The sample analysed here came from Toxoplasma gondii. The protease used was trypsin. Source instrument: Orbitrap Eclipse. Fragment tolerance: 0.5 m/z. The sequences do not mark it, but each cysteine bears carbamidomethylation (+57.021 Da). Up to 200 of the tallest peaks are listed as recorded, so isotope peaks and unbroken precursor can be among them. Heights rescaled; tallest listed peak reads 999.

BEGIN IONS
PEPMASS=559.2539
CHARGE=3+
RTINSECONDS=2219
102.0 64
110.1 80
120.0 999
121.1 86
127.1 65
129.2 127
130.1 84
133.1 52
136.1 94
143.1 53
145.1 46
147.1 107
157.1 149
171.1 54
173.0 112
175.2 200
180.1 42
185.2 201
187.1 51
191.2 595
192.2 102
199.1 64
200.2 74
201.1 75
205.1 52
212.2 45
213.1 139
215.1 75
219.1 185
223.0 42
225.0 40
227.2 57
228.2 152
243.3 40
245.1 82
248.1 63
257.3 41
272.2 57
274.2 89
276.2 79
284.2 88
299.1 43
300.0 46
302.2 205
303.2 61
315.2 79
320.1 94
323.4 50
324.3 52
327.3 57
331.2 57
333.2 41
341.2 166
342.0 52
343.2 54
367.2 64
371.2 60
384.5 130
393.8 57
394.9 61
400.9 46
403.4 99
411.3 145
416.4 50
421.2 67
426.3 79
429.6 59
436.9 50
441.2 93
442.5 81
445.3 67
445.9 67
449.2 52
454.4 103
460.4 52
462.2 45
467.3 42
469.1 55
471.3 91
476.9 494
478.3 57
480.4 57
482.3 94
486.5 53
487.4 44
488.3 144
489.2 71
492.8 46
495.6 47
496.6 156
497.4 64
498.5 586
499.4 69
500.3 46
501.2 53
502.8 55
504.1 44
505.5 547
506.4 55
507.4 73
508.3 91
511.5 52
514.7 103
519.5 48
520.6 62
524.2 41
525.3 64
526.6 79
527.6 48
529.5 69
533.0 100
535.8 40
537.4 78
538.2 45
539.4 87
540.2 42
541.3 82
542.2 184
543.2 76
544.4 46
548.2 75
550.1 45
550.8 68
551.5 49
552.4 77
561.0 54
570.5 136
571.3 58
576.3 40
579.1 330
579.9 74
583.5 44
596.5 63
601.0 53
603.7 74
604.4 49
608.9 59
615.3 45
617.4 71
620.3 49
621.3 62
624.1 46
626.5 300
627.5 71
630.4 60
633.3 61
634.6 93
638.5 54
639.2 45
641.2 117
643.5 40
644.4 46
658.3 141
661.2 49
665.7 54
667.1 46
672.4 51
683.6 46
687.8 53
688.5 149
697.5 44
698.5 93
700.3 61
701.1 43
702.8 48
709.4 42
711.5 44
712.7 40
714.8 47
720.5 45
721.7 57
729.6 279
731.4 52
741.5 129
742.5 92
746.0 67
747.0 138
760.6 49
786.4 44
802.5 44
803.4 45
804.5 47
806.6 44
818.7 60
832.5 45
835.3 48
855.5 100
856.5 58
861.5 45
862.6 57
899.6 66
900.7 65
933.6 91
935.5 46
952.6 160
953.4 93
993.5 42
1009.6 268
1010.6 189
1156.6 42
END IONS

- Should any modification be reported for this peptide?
  Negative.

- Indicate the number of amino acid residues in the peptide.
  15 residues long.

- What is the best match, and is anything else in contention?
  AFGDEFGPNDSQHVR
How sure: 0.99

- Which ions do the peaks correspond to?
  - immonium H, 110.1
- immonium F, 120.0
- y1+, 175.2
- a2+, 191.2
- b2+, 219.1
- y2+, 274.2
- b3+, 276.2
- y3+, 411.3
- y8++, 476.9
- y9++, 505.5
- y4+, 539.4
- y4+ iso1, 540.2
- y10++, 579.1
- y5+, 626.5
- y5+ iso1, 627.5
- y13++, 729.6
- y6+, 741.5
- y7+, 855.5
- y7+ iso1, 856.5
- b9+, 935.5
- y8+, 952.6
- y8+ iso1, 953.4
- y9+, 1009.6
- y9+ iso1, 1010.6
- y10+, 1156.6